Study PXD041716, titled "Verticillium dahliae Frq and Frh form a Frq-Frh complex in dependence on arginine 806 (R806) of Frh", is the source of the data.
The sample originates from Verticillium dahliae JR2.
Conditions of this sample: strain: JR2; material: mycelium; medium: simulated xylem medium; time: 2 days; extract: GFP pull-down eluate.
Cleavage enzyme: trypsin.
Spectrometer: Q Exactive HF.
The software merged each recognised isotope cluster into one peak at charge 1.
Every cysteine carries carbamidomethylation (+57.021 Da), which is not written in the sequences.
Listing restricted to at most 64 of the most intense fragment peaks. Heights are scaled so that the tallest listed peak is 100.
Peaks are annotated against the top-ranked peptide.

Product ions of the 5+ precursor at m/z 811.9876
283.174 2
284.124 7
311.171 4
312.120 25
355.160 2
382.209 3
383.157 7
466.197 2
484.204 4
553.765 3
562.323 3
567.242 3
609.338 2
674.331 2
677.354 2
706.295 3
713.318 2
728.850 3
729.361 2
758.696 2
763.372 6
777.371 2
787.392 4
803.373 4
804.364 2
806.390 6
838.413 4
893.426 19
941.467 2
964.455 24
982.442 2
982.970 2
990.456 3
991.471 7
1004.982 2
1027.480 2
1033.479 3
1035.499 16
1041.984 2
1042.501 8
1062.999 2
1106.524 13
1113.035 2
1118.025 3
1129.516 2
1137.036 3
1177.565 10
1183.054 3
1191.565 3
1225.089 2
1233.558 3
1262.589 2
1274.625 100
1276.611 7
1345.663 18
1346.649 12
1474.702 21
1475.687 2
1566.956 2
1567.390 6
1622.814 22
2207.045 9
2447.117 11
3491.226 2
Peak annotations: 562.323: y5+, 677.354: y6+, 806.390: y7+, 893.426: y8+, 964.455: y9+, 1035.499: y10+, 1106.524: y11+, 553.765: y11++, 1177.565: y12+, 1274.625: y13+, 1345.663: y14+, 1474.702: y15+, 787.392: y16++, 1137.036: y23++, 1191.565: b23++, 1475.687: b29++, 728.850: y15-H2O++, 312.120: b3-H2O+, 383.157: b4-H2O+, 484.204: b5-H2O+, 991.471: b10-H2O+, 1118.025: b22-H2O++, 1183.054: b23-NH3++, 1233.558: b24-NH3++, 311.171: int(APAA), 382.209: int(PAAAA)
Proposed peptides: {"EEAATTVVHATEDSVDKPVASDETVEAPAAAASEDSEAKK": 0.90}
PTMs: none | Chemical formula: C168H271N45O71 | Calculated monoisotopic mass: 4054.8979 Da | Matched intensity: 67% | Measured neutral mass: 4054.902 Da